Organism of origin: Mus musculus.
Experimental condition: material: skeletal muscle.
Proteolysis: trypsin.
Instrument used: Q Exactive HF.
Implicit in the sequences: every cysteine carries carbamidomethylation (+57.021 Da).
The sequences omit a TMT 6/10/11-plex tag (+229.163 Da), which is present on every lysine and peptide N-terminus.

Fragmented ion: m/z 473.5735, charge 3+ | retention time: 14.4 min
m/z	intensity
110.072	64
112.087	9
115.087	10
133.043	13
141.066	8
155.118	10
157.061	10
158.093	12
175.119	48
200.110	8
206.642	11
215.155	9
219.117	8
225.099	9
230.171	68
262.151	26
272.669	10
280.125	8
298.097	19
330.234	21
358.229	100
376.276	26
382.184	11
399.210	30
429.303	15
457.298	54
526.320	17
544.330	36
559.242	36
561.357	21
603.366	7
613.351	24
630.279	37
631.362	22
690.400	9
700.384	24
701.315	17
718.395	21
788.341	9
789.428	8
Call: QVSSSAACHSR (firm)
Chemical formula: C53[13C]4H96N19[15N]O20S; Monoisotopic mass: 1417.6935 Da; Precursor mass error: +3.6 ppm; Backbone bonds with an ion: 10 of 10; Species: Mus musculus; Precursor neutral mass: 1417.699 Da
Annotation:
| m/z | ion |
|---|---|
| 358.23 | b1 |
| 230.17 | tag ion |
| 110.07 | imm. H |
| 457.30 | b2 |
| 175.12 | y1 |
| 630.28 | y5 |
| 544.33 | b3 |
| 559.24 | y4 |
| 399.21 | y3 |
| 262.15 | y2 |
| 700.38 | b5-H2O |
| 613.35 | b4-H2O |
| 631.36 | b4 |
| 330.23 | a1 |
| 718.40 | b5 |
| 298.10 | int CH |
| 526.32 | b3-H2O |
| 701.32 | y6 |
| 429.30 | a2 |
| 133.04 | imm. C(cam) |
| 158.09 | y1-NH3 |
| 382.18 | y3-NH3 |
| 690.40 | a5 |
| 788.34 | y7 |
| 225.10 | int HS |
| 112.09 | imm. R-NH3 |
| 789.43 | b6 |
| 280.13 | y4^2 |
| 200.11 | y3^2 |
| 603.37 | a4 |